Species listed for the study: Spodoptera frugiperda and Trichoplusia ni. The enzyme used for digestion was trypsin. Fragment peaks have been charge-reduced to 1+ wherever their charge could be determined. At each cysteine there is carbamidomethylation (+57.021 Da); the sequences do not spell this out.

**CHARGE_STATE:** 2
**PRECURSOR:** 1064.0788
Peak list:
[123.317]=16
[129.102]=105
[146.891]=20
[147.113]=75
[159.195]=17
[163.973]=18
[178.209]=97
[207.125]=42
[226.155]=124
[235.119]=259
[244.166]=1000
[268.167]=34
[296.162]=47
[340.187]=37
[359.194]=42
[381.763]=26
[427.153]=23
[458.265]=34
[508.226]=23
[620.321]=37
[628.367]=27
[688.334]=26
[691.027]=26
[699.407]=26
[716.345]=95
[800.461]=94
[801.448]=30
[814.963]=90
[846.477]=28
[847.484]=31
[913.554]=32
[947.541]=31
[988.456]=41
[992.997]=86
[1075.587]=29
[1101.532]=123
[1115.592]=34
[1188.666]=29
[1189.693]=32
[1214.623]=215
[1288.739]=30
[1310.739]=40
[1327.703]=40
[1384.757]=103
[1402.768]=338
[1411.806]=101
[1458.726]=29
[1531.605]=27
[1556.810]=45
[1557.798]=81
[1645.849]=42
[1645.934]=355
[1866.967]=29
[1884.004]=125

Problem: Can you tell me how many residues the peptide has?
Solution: Number of residues: 21.

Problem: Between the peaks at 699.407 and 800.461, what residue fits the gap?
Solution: A residue mass of 101.048, that of threonine (T), matches the observed gap of 101.054.

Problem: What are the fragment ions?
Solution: y1 +K 147.113 | y2 +P 244.166 | y3 +D 359.194 | y4 +V 458.265 | y6 +GI 628.367 | y7 +A 699.407 | y8 +T 800.461 | y14 1411.806 | y16 +PH 1645.934 | b3 +(-17.03)-QAI 296.162 | b7 716.345 | b10 +TGN 988.456 | b11 +L 1101.532 | b12 +L 1214.623 | b13 +L 1327.703 | b16 +TAG 1556.810 | b19 +IVD 1884.004 | y1-H2O 129.102 | y2-H2O 226.155 | y16-NH3 2+ 814.963 | b19-NH3 1866.967 | a3 268.167 | internal PH-CO 207.125 | internal PH 235.119 | internal PHTGNL 620.321

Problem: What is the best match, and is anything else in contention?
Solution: (-17.03)-QAIADPHTGNLLLTAGIVDPK
Posterior probability: 0.99
Close rivals: nothing close